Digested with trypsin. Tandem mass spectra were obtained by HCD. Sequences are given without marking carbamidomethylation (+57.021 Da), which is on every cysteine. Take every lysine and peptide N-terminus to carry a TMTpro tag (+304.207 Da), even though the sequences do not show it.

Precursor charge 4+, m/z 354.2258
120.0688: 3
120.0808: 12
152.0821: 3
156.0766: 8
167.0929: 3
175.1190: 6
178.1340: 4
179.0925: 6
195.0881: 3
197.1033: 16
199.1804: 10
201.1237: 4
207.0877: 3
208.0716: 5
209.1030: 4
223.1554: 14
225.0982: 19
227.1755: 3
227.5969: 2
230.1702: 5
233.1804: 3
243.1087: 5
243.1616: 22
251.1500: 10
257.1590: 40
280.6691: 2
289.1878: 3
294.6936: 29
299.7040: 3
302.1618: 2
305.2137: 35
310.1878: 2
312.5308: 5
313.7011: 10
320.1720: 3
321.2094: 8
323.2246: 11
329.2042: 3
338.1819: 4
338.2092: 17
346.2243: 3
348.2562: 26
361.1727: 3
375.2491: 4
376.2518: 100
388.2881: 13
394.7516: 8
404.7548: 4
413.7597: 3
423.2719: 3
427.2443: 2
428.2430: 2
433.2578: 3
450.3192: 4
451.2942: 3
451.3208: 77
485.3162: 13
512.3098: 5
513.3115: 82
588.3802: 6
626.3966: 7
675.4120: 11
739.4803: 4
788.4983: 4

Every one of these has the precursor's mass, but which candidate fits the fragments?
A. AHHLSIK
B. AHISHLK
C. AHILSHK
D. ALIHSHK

C, peptide AHILSHK. Matched b and y ions: 5 for A, 9 for B, 15 for C and 8 for D.

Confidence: 99%
What each peak is: 197.10 internal-SH-CO, 199.18 internal-IL-CO, 201.12 internal-LS, 207.09 internal-SH-H2O, 223.16 internal-HI-CO, 225.10 internal-SH, 227.18 internal-IL, 251.15 internal-HI, 257.16 b2++, 294.69 y2++, 305.21 whole tag, 313.70 b3++, 320.17 internal-LSH-H2O, 329.20 y3-H2O++, 338.18 internal-LSH, 338.21 y3++, 348.26 a1, 376.25 b1, 394.75 y4++, 404.75 b5-H2O++, 413.76 b5++, 451.29 y5++, 451.32 y1, 485.32 a2, 513.31 b2, 588.38 y2, 626.40 b3, 675.41 y3, 739.48 b4, 788.50 y4